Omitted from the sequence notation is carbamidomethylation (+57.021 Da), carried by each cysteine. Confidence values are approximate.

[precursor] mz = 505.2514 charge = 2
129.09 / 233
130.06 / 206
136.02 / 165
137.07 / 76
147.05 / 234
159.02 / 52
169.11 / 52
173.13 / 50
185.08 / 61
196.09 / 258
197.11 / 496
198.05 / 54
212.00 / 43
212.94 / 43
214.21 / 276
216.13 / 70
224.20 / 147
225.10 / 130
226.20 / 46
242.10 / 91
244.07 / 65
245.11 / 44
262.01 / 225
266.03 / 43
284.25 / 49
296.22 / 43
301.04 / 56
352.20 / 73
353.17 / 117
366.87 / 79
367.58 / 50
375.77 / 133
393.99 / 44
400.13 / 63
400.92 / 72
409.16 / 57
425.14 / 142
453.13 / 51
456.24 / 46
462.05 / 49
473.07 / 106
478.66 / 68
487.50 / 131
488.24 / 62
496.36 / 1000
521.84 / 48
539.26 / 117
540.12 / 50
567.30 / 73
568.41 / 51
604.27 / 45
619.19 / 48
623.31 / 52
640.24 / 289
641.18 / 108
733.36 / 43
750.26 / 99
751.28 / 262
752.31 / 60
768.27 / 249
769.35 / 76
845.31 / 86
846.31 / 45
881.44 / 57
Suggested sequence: QIQTNYDK
Certainty: 0.99
Modified residues: none
Formula: C43H68N12O16
Calculated monoisotopic mass: 1008.4876 Da
Mass error: +0.6 ppm
Explained intensity: 60%
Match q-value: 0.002
Protein's organism: Saccharomyces cerevisiae
Precursor neutral mass: 1008.488 Da
Specificity: one end was not made by the enzyme
Stretches of unproven order: none
Assigned peaks: 496.36 is precursor-H2O++, 640.24 is y5, 214.21 is a2, 751.28 is y6-NH3, 768.27 is y6, 147.05 is y1, 129.09 is y1-H2O, 262.01 is y2, 136.02 is imm. Y, 224.20 is b2-H2O, 425.14 is y3, 375.77 is y6-H2O++, 353.17 is b3-NH3, 539.26 is y4, 641.18 is y5 M+1, 750.26 is y6-H2O, 242.10 is b2, 845.31 is b7-H2O, 769.35 is y6 M+1, 352.20 is b3-H2O, 567.30 is b5-H2O, 244.07 is y2-H2O, 752.31 is y6-NH3 M+1, 881.44 is y7, 623.31 is y5-NH3, 453.13 is b4-H2O, 540.12 is y4 M+1

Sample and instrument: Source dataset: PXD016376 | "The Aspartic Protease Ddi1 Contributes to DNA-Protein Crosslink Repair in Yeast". The sample derives from Saccharomyces cerevisiae. Experimental condition: material: chromatin fraction. Protease for the digest: trypsin. MS/MS on Orbitrap Fusion, fragmentation by HCD. The fragment scans are low resolution (about ±0.5 m/z).